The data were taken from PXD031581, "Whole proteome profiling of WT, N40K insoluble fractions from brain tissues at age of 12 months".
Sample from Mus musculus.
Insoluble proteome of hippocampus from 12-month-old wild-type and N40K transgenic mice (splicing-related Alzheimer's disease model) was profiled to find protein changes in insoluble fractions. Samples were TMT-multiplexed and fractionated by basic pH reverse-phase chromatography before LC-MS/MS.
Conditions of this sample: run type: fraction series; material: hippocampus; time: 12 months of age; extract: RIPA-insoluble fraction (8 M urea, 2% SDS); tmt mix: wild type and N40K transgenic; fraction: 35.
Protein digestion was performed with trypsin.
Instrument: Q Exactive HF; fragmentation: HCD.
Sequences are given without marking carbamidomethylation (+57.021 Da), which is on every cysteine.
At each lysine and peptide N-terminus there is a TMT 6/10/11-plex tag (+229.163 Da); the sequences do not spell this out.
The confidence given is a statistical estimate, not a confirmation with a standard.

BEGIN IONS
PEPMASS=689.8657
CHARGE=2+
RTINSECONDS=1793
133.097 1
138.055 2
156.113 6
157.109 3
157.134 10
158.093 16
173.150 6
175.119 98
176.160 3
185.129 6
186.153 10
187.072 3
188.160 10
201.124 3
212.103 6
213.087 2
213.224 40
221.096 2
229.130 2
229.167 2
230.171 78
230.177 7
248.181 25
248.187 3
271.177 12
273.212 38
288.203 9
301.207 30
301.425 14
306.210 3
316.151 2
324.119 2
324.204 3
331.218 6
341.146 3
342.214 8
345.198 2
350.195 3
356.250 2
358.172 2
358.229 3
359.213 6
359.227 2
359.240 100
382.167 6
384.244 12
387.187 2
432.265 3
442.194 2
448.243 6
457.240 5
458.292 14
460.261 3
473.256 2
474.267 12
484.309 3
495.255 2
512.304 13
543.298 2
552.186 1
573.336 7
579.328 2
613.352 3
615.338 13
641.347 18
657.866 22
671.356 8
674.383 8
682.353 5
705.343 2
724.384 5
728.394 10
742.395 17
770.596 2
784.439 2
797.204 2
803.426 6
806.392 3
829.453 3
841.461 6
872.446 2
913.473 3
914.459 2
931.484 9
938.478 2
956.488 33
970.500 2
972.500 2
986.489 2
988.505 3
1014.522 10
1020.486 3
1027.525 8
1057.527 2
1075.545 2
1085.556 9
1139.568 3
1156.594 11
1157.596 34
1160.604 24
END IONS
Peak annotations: y1 at 175.119 | y2 at 288.203 | y3 at 359.240 | y4 at 474.267 | y5 at 573.336 | y6 at 674.383 | y7 at 803.426 | y8 at 931.484 | b1 at 301.207 | b2 at 448.243 | b4 at 705.343 | b5 at 806.392 | b7 at 1020.486 | y1-H2O at 157.109 | y1-NH3 at 158.093 | y2-NH3 at 271.177 | y3-NH3 at 342.214 | y4-NH3 at 457.240 | y8-H2O at 913.473 | y8-NH3 at 914.459 | y9-CH4SO at 1014.522 | b2-CH4SO at 384.244 | b3-CH4SO at 512.304 | b4-CH4SO at 641.347 | b5-CH4SO at 742.395 | b6-CH4SO at 841.461 | b7-CH4SO at 956.488 | b8-CH4SO at 1027.525 | a1 at 273.212 | precursor-CH4SO^2+ at 657.866 | internal-TVD at 316.151 | internal-TVDA at 387.187 | cleaved tag at 230.171
Candidates, best first:
- AM[+15.9949]QETVDALR 99%
Modifications: oxidation on M2; Formula: C54[13C]4H100N15[15N]O20S; Calculated mass: 1377.7125 Da; Share of listed intensity explained: 61%